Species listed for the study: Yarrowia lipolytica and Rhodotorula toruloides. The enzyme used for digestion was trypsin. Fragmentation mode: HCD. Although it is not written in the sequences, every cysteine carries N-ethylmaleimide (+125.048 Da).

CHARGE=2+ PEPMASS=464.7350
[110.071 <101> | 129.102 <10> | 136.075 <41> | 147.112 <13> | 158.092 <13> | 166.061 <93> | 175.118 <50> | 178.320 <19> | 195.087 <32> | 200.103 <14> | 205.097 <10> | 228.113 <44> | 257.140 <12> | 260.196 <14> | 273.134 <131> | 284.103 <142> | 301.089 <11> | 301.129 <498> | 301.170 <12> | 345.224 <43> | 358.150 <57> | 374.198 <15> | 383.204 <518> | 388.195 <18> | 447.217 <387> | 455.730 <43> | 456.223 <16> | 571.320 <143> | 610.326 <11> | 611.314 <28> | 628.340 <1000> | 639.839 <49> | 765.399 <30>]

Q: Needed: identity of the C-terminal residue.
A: Arginine (R).

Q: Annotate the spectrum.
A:
110.071	immonium H
136.075	immonium Y
158.092	y1-NH3
175.118	y1
195.087	internal HG
273.134	a2
301.129	b2
345.224	y3
358.150	b3
374.198	y7-H2O^2
383.204	y7^2
455.730	parent-H2O^2
456.223	parent-NH3^2
571.320	y5
610.326	y6-H2O
611.314	y6-NH3
628.340	y6
765.399	y7

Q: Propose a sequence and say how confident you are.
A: YHGPEGLR (prob. 99%)

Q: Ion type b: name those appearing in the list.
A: b2 and b3.